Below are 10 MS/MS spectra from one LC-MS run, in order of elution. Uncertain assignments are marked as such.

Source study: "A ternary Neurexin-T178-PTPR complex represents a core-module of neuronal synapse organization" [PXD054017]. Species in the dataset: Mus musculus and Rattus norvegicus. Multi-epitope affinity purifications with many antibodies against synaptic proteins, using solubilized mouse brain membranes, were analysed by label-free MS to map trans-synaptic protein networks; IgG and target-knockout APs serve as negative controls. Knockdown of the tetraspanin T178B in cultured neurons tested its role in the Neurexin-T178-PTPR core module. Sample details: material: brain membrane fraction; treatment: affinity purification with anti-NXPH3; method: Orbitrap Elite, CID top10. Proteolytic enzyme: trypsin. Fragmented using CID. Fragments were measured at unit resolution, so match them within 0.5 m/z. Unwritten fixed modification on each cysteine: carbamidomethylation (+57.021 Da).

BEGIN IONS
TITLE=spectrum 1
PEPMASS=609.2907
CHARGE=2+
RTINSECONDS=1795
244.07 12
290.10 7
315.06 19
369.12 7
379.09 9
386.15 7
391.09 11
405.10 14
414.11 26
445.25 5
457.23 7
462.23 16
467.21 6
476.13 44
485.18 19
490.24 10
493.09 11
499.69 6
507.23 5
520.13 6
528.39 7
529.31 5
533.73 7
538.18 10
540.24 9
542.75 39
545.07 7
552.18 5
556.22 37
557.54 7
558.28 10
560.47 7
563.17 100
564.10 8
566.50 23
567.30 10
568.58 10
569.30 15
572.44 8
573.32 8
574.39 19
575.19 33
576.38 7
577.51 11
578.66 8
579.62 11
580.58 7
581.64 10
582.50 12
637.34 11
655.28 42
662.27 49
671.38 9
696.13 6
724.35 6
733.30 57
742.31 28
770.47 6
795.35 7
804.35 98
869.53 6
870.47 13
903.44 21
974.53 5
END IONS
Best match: DGAAVAAVSADRD
Assignment confidence: almost certain, 99%
Elemental formula: C48H80N16O21
Error: -1.3 ppm
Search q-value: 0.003
Specificity: one end was not made by the enzyme
Stretches of unproven order: D1-A3, R12-D13
Peak assignments: b3 244.07 | y2 290.10 | b4 315.06 | a5 386.15 | y3 405.10 | b5 414.11 | a6 457.23 | b6-H2O 467.21 | y4 476.13 | b6 485.18 | b7-H2O 538.18 | b12++ or y12-H2O++ 542.75 | b7 556.22 | y5 563.17 | y5 isotope 564.10 | b8-H2O 637.34 | b8 655.28 | y6 662.27 | b9-H2O 724.35 | y7 733.30 | b9 742.31 | b10-H2O 795.35 | y8 804.35 | y9 903.44 | y10 974.53

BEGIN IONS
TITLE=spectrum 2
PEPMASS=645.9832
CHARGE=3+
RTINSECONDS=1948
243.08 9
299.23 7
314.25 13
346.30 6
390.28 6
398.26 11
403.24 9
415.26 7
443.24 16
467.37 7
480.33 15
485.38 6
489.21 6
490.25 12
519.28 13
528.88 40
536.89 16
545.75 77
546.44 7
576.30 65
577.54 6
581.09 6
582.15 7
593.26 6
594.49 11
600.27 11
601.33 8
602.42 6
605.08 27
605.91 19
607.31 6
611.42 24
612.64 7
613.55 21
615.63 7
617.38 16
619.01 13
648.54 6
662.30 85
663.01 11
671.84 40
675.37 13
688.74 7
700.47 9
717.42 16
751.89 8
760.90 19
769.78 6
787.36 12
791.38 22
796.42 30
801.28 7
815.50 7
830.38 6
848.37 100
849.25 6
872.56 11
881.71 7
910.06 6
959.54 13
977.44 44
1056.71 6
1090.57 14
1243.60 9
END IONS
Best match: VGGLASGTGSATSGGTVGEQSR
Assignment confidence: highly likely, 90%
Elemental formula: C76H130N26O33
Error: -0.8 ppm
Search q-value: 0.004
Stretches of unproven order: V1-A5, G7-G9, A11-T12, S13-T16, Q20-R22
Peak assignments: a4 299.23 | y3 390.28 | b5 398.26 | b6-H2O 467.37 | b12++ 480.33 | b6 485.38 | y10++ 489.21 | y4 519.28 | y5 576.30 | y13++ 619.01 | b17-H2O++ 671.84 | y6 675.37 | b9 or b18-H2O++ 700.47 | y16-H2O++ 717.42 | y17-H2O++ 760.90 | y17++ 769.78 | b10 787.36 | y18-H2O++ 796.42 | y8-H2O 815.50 | y21-H2O++ 910.06 | b12 959.54 | y10 977.44 | b16-H2O 1243.60

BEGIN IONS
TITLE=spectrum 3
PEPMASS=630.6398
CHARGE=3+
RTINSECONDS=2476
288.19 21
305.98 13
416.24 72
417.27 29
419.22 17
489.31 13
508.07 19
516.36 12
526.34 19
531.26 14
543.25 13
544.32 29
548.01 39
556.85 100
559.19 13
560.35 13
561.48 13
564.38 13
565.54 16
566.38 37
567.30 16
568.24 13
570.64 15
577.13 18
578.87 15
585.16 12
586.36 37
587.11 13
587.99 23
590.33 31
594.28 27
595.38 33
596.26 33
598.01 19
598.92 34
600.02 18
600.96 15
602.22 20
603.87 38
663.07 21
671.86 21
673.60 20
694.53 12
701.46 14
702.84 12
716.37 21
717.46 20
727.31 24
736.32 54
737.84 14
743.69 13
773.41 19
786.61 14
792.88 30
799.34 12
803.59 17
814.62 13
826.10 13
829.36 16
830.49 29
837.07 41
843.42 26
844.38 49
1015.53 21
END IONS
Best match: [Formyl]-NYLEQPGKECVQPATK
Assignment confidence: highly likely, 90%
Elemental formula: C81H128N22O28S
Error: -0.7 ppm
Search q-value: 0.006
Stretches of unproven order: N1-Y2, Q5-P6, K8-E9, C10-Q12, A14-K16
Peak assignments: b2-H2O 288.19 | b2 305.98 | y4 416.24 | b3 419.22 | y5-H2O 526.34 | b4-NH3 or y9++ 531.26 | y5 or b9++ 544.32 | b4 548.01 | y10++ 559.19 | y12++ 671.86 | y13++ 736.32 | b12++ 737.84 | b6 773.41 | b13++ 786.61 | y14++ 792.88 | y7 803.59 | b7 830.49

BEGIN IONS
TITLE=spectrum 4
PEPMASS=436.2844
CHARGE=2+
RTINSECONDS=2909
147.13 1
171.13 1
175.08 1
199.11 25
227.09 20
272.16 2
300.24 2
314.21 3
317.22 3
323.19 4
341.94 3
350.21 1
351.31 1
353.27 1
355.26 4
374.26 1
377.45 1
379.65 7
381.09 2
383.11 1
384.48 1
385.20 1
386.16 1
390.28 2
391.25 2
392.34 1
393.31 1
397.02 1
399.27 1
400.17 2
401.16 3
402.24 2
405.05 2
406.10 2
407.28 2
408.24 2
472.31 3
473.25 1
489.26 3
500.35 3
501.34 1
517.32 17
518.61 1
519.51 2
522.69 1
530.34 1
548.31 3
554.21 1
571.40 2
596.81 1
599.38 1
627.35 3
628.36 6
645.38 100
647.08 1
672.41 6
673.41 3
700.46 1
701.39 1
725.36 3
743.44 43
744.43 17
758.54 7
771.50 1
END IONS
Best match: LLQSLGLK
Assignment confidence: more likely than not, 70%
Also possible: LIQGSILK (less likely, 5%)
Another sequence also explains some of the peaks.
Peak assignments under the best match: a2 199.11 | b2 227.09 | y3-NH3 300.24 | y3 317.22 | y6++ 323.19 | b3 355.26 | y5-NH3 500.35 | y5-NH3 isotope 501.34 | y5 517.32 | y6-H2O 627.35 | y6-NH3 628.36 | y6 645.38 | b7 725.36 | y7 758.54

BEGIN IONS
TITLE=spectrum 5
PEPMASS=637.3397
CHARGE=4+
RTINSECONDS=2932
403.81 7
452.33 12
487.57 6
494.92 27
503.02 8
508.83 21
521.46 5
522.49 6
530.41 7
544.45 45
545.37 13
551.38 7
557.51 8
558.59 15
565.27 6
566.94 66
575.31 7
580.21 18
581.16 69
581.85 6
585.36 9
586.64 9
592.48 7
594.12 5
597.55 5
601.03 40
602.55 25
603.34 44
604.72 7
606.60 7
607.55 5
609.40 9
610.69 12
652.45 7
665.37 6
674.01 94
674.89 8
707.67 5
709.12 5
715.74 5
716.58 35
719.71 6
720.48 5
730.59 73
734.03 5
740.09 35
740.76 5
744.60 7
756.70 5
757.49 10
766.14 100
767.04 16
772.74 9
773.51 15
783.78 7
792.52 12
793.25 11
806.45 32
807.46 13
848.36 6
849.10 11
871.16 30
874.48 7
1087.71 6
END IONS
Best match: VAAGHELQPLAIVDQ[Deamidated]RPSSRASSR
Assignment confidence: about even, 55%
Also possible: VAAGHELQPLAIVDQRPSSR[Deamidated]ASSR (less likely, 10%); VAAGHELQPLAIVDQR[Deamidated]PSSRASSR (less likely, 10%)
The fragments leave the site open.
Peak assignments under the best match: b9++ 452.33 | b10++ 508.83 | b11++ 544.45 | b6 565.27 | y10++ 566.94 | y16+++ 581.16 | b12++ 601.03 | y12++ 674.01 | y13++ 730.59 | y14++ 766.14 | b15++ 772.74 | b8 806.45 | b8 isotope 807.46 | y16++ 871.16 | b11 1087.71

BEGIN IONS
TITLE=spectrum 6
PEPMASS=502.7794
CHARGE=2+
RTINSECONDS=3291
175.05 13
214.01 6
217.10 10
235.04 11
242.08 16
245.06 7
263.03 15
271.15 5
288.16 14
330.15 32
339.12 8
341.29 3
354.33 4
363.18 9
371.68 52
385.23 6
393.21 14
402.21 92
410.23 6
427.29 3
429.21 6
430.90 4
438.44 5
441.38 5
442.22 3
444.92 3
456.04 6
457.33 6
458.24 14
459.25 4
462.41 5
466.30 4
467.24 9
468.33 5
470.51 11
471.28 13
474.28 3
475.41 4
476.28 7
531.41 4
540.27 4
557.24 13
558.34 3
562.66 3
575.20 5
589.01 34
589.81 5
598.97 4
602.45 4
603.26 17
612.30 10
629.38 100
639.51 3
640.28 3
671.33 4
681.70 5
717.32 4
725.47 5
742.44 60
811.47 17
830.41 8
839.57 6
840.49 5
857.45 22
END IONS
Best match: no peptide assigned

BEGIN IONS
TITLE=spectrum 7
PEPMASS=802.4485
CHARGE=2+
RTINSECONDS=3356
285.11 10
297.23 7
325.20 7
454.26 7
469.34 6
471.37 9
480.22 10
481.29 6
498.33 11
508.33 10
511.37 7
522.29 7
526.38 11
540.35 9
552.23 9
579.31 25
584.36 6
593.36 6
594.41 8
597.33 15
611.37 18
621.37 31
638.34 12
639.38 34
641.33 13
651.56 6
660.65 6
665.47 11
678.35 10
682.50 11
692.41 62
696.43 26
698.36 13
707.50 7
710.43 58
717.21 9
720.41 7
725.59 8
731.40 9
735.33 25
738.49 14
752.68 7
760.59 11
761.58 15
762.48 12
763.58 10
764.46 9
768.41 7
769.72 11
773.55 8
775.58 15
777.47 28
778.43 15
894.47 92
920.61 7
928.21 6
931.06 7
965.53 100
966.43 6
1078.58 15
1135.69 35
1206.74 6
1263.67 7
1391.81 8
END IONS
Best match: LVAGGAGLAVPGGLGE[Dehydrated]QR
Assignment confidence: more likely than not, 80%
Peak assignments: y2-H2O 285.11 | y4-NH3 454.26 | b6 469.34 | y4 471.37 | a7 498.33 | b7-H2O 508.33 | b7 526.38 | y5 584.36 | a8 611.37 | b8-H2O 621.37 | b8 639.38 | y6 641.33 | b9-H2O 692.41 | y16++ 696.43 | y7 698.36 | b9 710.43 | y8-H2O 777.47 | y9 894.47 | y10 965.53 | y10 isotope 966.43 | y11 1078.58 | y12 1135.69 | y13 1206.74 | y14 1263.67 | y16 1391.81

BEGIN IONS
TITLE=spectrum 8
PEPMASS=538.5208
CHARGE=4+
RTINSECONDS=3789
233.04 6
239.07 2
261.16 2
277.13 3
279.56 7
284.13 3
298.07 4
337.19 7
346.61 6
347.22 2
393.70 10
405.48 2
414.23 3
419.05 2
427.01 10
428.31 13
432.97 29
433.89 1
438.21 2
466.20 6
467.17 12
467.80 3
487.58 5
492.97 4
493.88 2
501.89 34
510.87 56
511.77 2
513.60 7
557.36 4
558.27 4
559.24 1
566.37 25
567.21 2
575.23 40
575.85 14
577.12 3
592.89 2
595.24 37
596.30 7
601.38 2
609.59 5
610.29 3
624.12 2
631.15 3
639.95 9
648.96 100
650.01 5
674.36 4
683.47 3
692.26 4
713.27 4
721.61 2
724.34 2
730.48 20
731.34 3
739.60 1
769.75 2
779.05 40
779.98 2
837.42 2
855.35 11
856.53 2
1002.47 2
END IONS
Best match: THNLEPYFESFIN[Deamidated]NLRR
Assignment confidence: more likely than not, 75%
Also possible: THNLEPYFESFINN[Deamidated]LRR (less likely, 10%)
The fragments leave the site open.
Peak assignments under the best match: b2 239.07 | y6++ 393.70 | y10-H2O+++ or y3-NH3 427.01 | b7++ 428.31 | y10+++ 432.97 | b4 466.20 | y7++ 467.17 | b8++ 501.89 | y8++ 510.87 | y4 558.27 | y4 isotope 559.24 | b9++ or y9-H2O++ 566.37 | y9++ 575.23 | b5 595.24 | b5 isotope 596.30 | y10-H2O++ 639.95 | y10++ 648.96 | b11++ 683.47 | b6 692.26 | y11++ 730.48 | y12++ 779.05 | b7 855.35 | b7 isotope 856.53

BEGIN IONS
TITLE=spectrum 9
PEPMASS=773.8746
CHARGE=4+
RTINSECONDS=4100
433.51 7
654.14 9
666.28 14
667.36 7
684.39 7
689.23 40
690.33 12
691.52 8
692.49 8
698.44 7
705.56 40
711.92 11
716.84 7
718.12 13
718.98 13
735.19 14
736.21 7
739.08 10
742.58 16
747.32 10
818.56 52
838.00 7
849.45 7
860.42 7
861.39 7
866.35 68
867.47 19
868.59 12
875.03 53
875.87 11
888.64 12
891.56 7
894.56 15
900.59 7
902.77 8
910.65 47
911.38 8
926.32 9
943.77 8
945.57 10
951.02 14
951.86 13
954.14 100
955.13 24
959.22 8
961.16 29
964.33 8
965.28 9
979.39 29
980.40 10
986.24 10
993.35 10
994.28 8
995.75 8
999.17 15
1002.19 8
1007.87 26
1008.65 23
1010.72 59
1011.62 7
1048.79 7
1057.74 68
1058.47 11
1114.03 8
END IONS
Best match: VLYDAEISQIHQSVTDTNVILSM[Oxidation]DNS[Formyl]R
Assignment confidence: less likely, 35%
Peak assignments: y5 666.28 | y5 isotope 667.36 | y7-NH3 849.45 | y7 866.35 | y7 isotope 867.47 | b17++ 951.02 | y8 979.39 | y8 isotope 980.40 | b18++ 1007.87 | b19++ 1057.74 | b20++ 1114.03

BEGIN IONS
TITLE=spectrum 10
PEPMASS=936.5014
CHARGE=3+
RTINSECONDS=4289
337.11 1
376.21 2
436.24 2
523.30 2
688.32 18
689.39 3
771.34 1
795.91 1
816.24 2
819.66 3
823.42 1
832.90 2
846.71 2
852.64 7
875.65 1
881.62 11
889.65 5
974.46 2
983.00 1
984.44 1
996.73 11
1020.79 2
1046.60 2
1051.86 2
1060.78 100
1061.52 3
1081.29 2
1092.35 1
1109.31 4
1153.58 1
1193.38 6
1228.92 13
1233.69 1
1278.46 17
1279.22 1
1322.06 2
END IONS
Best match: ARPRPGLLQQAEMSEITLQPPAAVSF
Assignment confidence: highly likely, 90%
Elemental formula: C124H203N35O37S
Error: +0.8 ppm
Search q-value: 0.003
Specificity: one end was not made by the enzyme
Stretches of unproven order: A1-I16, T17-L18, P21-A22
Peak assignments: y7 688.32 | y7 isotope 689.39 | y8 816.24 | b23+++ 819.66 | b24+++ 852.64 | b25+++ 881.62 | b16++ 889.65 | b18++ 996.73 | b19++ 1060.78 | b20++ 1109.31 | b22++ 1193.38 | b23++ 1228.92 | b24++ 1278.46 | b25++ 1322.06